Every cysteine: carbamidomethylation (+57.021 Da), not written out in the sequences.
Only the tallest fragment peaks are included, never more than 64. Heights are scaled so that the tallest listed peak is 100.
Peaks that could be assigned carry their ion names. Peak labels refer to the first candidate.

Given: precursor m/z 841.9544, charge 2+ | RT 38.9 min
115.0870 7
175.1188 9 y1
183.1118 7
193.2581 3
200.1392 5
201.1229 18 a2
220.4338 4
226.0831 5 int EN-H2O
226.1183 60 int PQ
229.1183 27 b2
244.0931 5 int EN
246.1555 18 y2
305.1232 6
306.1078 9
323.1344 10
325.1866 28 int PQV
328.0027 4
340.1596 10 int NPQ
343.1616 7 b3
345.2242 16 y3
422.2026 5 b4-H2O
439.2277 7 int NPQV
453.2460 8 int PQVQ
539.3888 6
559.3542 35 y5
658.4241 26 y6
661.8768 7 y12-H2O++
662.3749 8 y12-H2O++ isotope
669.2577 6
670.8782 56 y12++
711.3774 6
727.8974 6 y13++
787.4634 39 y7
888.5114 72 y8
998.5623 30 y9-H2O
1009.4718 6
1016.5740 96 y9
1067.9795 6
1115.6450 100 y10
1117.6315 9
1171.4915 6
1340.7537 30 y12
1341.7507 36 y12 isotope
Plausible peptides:
1. VENPQVQTEVTLVAR (high)
Modified residues: none; Molecular formula: C72H123N21O25; Theoretical neutral mass: 1681.8999 Da; Mass error: -3.4 ppm; Matched intensity: 89%; Bonds covered: 11 of 14; Source protein: RUN and FYVE domain-containing protein 4 (RUFY4, Q6ZNE9); Residues: 388-402; Organism: Homo sapiens; Order not fixed by the main ion series: V1-E2, P4-Q5, T11-L12

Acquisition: Organism of origin: Homo sapiens. Fragmentation = HCD.